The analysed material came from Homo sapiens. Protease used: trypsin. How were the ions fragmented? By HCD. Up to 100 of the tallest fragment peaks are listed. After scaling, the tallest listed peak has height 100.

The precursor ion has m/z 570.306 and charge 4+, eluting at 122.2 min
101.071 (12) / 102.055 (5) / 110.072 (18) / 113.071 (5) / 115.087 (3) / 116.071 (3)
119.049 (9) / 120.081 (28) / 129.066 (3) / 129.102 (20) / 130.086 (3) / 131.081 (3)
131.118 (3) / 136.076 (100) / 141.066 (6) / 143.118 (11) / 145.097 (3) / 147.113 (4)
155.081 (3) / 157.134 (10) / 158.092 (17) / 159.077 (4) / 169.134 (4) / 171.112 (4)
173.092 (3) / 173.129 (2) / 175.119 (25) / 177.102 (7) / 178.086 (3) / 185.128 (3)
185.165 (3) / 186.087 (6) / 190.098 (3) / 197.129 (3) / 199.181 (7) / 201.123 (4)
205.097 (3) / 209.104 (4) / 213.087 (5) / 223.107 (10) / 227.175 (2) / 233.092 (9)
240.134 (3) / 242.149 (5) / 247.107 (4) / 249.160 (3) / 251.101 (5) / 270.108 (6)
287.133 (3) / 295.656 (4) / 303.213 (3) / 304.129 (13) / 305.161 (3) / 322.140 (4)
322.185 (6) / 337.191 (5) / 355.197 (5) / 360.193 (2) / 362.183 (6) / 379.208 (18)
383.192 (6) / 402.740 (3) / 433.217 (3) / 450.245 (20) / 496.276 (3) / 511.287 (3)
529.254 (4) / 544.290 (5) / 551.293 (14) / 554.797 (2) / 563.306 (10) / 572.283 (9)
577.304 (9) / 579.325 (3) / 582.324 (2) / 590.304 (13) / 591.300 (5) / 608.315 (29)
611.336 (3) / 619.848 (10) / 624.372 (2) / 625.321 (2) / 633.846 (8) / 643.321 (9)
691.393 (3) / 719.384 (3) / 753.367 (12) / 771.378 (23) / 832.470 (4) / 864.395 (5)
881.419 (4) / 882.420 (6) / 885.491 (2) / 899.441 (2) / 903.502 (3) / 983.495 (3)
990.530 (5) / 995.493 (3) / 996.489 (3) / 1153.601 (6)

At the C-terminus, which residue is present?
Arginine, symbol R.

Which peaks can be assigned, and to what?
175.12: y1 +R; 322.19: y2 +F; 379.21: y3 +G; 450.25: y4 +A; 551.29: y5 +T; 608.32: y6 +G; 771.38: y7 +Y; 899.44: y8 +Q; 563.31: y10++ +IL; 619.85: y11++ +L; 251.10: b2 +YS; 322.14: b3 +A; 572.28: b5 +LH; 643.32: b6 +A; 983.50: b9 +KPN[+0.9840]; 1153.60: b11 +GL; 577.30: b11++; 633.85: b12++ +I; 158.09: y1-NH3; 305.16: y2-NH3; 362.18: y3-NH3; 433.22: y4-NH3; 590.30: y6-H2O; 295.66: y6-H2O++; 753.37: y7-H2O; 881.42: y8-H2O; 995.49: y9-NH3; 554.80: y10-NH3++; 611.34: y11-NH3++; 233.09: b2-H2O; 304.13: b3-H2O; 223.11: a2; 544.29: a5; 129.07: int. AG; 131.08: int. SA-CO; 141.07: int. SA-H2O; 143.12: int. GL-CO; 145.10: int. TA-CO; 155.08: int. TA-H2O; 157.13: int. AL-CO; 159.08: int. SA; 171.11: int. GL; 173.09: int. TA; 177.10: int. GF-CO; 185.13: int. AL; 199.18: int. LI-CO; 205.10: int. GF; 209.10: int. HA; 213.09: int. PN[+0.9840]; 227.18: int. LI; 242.15: int. LQ; 270.11: int. PN[+0.9840]G; 287.13: int. GTAG; 383.19: int. PN[+0.9840]GL; 496.28: int. PN[+0.9840]GLI; 101.07: imm. Q; 110.07: imm. H; 120.08: imm. F; 136.08: imm. Y; 996.49: y9-NH3 isotope

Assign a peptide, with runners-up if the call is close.
YSALHAKPN[+0.9840]GLILQYGTAGFR
P(correct): 0.99

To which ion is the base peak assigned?
Identity of m/z 136.076: imm. Y - the immonium ion of tyrosine.

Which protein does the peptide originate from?
Phosphoacetylglucosamine mutase (PGM3, O95394), residues 9 to 29.

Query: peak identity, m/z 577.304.
The signal at m/z 577.304 corresponds to b11++, namely the first 11 residues (YSALHAKPNGL), charge 2+.